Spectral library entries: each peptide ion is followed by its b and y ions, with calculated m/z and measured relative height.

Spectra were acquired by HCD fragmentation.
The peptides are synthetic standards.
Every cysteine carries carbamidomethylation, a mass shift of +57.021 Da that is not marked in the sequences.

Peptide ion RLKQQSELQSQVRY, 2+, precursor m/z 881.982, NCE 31
270.192	16	b2
338.182	14	y2
398.287	16	b3
437.251	14	y3
492.285	9	b8²⁺
526.346	16	b4
556.315	9	b9²⁺
565.309	10	y4
599.831	14	b10²⁺
652.341	14	y5
654.405	16	b5
663.860	23	b11²⁺
713.394	14	b12²⁺
741.437	8	b6
747.389	14	y12²⁺
780.400	15	y6
791.445	100	b13²⁺
803.931	7	y13²⁺
870.479	64	b7
893.484	54	y7
983.563	20	b8
1022.527	10	y8
1109.559	19	y9
1111.622	30	b9
1237.617	12	y10
1326.712	9	b11
1365.676	14	y11
1493.771	16	y12
1606.855	10	y13

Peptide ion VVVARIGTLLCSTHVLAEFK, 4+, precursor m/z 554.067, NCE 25
147.113	2	y1
199.144	12	b2
263.179	1	b5²⁺
294.181	5	y2
298.213	1	b3
422.240	1	y7²⁺
473.255	1	y12³⁺
596.295	1	y10²⁺
607.345	2	y5
639.352	10	y17³⁺
652.837	2	y11²⁺
672.375	100	y18³⁺
705.398	17	y19³⁺
706.413	2	y6
709.379	1	y12²⁺
759.903	1	y13²⁺
788.414	1	y14²⁺
796.504	1	b8
843.472	1	y7
909.588	1	b9
944.520	1	y8

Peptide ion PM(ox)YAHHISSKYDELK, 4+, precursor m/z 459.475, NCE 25
147.113	23	y1
245.095	13	b2
260.197	41	y2
308.631	9	b5²⁺
334.169	13	y5²⁺
377.160	45	b6²⁺
389.239	12	y3
390.190	4	b10³⁺
407.215	100	y10³⁺
433.703	17	b7²⁺
444.545	9	b11³⁺
452.902	12	y11³⁺
476.581	7	y12³⁺
477.219	10	b8²⁺
479.196	11	b4
482.887	19	b12³⁺
485.248	34	y8²⁺
504.266	35	y4
520.735	7	b9²⁺
525.901	19	b13³⁺
530.935	37	y13³⁺
541.790	43	y9²⁺
563.596	19	b14³⁺
579.947	30	y14³⁺
584.782	24	b10²⁺
610.320	28	y10²⁺
616.255	43	b5
666.314	7	b11²⁺
667.330	37	y5
678.849	8	y11²⁺
753.314	7	b6
788.348	4	b13²⁺
882.457	3	y7
969.489	8	y8

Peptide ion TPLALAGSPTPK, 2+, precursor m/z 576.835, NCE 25
147.113	2	y1
199.108	25	b2
244.166	31	y2
312.192	42	b3
345.213	1	y3
383.229	69	b4
385.724	5	y8²⁺
421.243	1	y9²⁺
442.266	10	y4
477.785	10	y10²⁺
496.313	43	b5
526.311	61	y11²⁺
529.298	13	y5
567.350	36	b6
586.320	85	y6
624.372	7	b7
657.357	100	y7
711.404	7	b8
770.441	87	y8
808.456	1	b9
841.478	62	y9
909.504	11	b10
954.562	31	y10
1051.615	2	y11

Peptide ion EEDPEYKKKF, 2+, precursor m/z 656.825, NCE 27
259.092	9	b2
294.181	18	y2
374.119	20	b3
470.269	100	y7²⁺
527.782	33	y8²⁺
550.371	7	y4
574.285	46	b9²⁺
592.303	8	y9²⁺
713.434	10	y5
939.530	64	y7
1019.468	14	b8
1054.557	12	y8

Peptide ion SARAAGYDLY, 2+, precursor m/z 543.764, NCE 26
159.076	1	b2
182.081	51	y1
295.165	20	y2
315.178	1	b3
339.172	1	b7²⁺
386.215	1	b4
396.685	24	b8²⁺
410.192	2	y3
453.227	9	b9²⁺
457.252	6	b5
514.273	4	b6
573.255	1	y4
630.277	1	y5
677.337	11	b7
772.351	1	y7
792.363	100	b8
905.448	57	b9
928.452	1	y8